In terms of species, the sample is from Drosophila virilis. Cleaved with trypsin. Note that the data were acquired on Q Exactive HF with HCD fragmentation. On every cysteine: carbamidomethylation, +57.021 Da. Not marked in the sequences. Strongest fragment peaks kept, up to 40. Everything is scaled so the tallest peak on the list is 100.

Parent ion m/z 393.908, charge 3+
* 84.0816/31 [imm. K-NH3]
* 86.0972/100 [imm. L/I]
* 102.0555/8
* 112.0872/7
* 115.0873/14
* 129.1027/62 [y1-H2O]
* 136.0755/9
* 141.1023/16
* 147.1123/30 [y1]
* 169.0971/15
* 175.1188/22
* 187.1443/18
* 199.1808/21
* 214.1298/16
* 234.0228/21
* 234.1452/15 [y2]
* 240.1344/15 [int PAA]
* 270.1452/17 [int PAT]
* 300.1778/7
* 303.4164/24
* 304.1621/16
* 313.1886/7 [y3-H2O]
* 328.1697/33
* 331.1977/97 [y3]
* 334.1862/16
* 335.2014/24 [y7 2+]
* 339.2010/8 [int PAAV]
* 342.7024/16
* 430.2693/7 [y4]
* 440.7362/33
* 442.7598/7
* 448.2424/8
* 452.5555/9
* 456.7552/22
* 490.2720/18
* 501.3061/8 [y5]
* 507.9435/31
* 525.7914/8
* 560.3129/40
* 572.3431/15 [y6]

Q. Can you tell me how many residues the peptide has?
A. 12 residues in total.

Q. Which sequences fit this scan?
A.
  LKPATPAAVPSK, probability 99%

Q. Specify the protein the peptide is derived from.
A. Large ribosomal subunit protein eL22 (Dvir\GJ14723, B4MER5), residues 161 to 172.

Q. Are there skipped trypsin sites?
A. None were missed.